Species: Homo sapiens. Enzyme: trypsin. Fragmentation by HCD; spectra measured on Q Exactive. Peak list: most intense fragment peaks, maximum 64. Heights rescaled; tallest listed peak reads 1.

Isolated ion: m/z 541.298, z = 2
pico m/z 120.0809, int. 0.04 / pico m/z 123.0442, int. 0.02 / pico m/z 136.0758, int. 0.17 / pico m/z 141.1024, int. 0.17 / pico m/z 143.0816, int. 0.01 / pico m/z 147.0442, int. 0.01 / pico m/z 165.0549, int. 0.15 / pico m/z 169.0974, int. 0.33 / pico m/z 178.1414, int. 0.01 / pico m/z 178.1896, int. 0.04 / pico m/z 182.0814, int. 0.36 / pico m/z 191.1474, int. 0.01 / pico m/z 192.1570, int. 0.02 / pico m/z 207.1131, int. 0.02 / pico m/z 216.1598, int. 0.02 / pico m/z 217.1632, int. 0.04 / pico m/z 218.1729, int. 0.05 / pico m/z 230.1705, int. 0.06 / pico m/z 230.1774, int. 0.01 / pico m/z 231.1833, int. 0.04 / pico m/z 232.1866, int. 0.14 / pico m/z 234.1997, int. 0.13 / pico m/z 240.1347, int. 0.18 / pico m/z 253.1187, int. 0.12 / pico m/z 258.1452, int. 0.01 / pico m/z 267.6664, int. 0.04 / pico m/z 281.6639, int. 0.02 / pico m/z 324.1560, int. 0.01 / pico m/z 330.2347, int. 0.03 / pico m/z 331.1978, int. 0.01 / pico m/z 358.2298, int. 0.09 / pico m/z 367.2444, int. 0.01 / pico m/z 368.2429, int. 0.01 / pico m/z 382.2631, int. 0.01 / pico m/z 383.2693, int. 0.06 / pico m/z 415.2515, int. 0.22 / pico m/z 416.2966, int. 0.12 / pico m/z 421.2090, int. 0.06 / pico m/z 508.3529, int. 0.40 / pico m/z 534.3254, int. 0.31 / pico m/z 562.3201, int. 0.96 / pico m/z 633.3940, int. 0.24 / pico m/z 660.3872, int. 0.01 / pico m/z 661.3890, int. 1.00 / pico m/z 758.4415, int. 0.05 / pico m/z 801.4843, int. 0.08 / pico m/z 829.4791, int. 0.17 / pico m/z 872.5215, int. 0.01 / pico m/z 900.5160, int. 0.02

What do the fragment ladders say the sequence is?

Precursor m/z 541.298, charge 2+, neutral mass 1080.581 Da.

Starting from water plus a proton (19.018), the y series reads from the C-terminus:
y1 182.0814: +163.0636 = Y
y2 253.1187: +71.0373 = A
y3 324.1560: +71.0373 = A
y4 421.2090: +97.0530 = P
Remaining mass between the last y ion and MH+: 660.38 = a gap of unknown composition

b-ion ladder, read starting at the N-terminus, from a single proton (1.007):
b1 358.2298: +357.2225 = Q with the terminal +229.16
b2 415.2515: +57.0217 = G
b3 562.3201: +147.0686 = F
b4 661.3890: +99.0689 = V
b5 758.4415: +97.0525 = P
b6 829.4791: +71.0376 = A
b7 900.5160: +71.0369 = A
What is left from the last b ion to MH+ less water: 163.06 = Y

Peptide match [+229.1629]-QGFVPAAY; calc. mass 1080.581 Da.

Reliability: firm, 99%
Peak annotations: immonium F 120.0809 | immonium Y 136.0758 | PA-CO internal 141.1024 | AA internal 143.0816 | PA internal 169.0974 | y1 182.0814 | whole tag 230.1705 | PAA internal 240.1347 | y2 253.1187 | y3 324.1560 | a1 330.2347 | b1 358.2298 | b2 415.2515 | y4 421.2090 | a3 534.3254 | b3 562.3201 | a4 633.3940 | b4 661.3890 | b5 758.4415 | a6 801.4843 | b6 829.4791 | a7 872.5215 | b7 900.5160